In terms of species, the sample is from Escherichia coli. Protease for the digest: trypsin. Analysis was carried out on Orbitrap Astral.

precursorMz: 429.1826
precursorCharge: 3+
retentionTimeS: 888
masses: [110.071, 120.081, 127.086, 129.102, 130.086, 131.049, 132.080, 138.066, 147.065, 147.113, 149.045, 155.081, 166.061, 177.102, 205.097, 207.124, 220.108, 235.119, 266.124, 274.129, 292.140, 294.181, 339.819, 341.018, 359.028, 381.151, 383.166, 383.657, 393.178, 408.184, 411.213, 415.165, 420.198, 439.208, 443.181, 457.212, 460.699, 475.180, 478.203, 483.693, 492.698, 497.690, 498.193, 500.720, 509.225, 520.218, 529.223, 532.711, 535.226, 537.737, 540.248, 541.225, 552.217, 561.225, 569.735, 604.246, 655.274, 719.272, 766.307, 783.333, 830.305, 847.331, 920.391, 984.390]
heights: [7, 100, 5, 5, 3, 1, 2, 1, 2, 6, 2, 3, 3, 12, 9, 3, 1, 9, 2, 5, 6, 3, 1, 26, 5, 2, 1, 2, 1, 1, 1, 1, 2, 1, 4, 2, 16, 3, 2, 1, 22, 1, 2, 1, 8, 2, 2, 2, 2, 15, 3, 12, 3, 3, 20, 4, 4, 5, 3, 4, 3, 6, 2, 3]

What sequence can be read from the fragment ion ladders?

The 3+ precursor at m/z 429.1826 corresponds to a neutral mass of 1284.526 Da.

In the y series, reading runs from the C-terminus and begins at water plus a proton (19.018):
y1 147.113: +128.095 = K
y2 294.181: +147.068 = F
y3 457.212: +163.031 = M(+31.99)
y4 604.246: +147.034 = M(+15.99)
y5 719.272: +115.026 = D
y6 847.331: +128.059 = Q
y7 984.390: +137.059 = H
Mass difference, last y ion to MH+: 301.14 = residues not identified by this step

From the N-terminus, the b series, with one proton (1.007) as its origin:
b2 205.097: +204.090 = maybe F + G; order not shown
b4 439.208: +234.111 = maybe A + Y, or F + S, or H + P; order not shown

The complement of y 984.390 lies 97.05 from b 205.097: P

Partial sequence: [gap 204.090]PHQDM(ox)M(diox)FK.

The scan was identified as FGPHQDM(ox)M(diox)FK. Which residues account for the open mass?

Gap 204.090 -> FG (204.090)
The whole peptide comes to 1284.527 Da, against 1284.526 measured.

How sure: 90%
Explained peaks: H immonium at 110.07, F immonium at 120.08, internal GP-CO at 127.09, y1-H2O at 129.10, y1-NH3 at 130.09, y1 at 147.11, internal GP at 155.08, a2 at 177.10, b2 at 205.10, internal PH-CO at 207.12, b4++ at 220.11, internal PH at 235.12, internal HQ at 266.12, internal GPH at 292.14, y2 at 294.18, internal HQD at 381.15, a4 at 411.21, b7++ at 415.17, internal GPHQ at 420.20, b4 at 439.21, y3 at 457.21, y7-CH4SO++ at 460.70, internal PHQD at 478.20, y7-H2O++ at 483.69, y7++ at 492.70, y8-CH4SO++ at 509.23, y8-NH3++ at 532.71, y9-CH4SO++ at 537.74, y4-CH4SO at 540.25, y8++ at 541.23, y9-NH3++ at 561.23, y9++ at 569.74, y4 at 604.25, y5-CH4SO at 655.27, y5 at 719.27, y6-CH4SO at 783.33, y6-NH3 at 830.31, y6 at 847.33, y7-CH4SO at 920.39, y7 at 984.39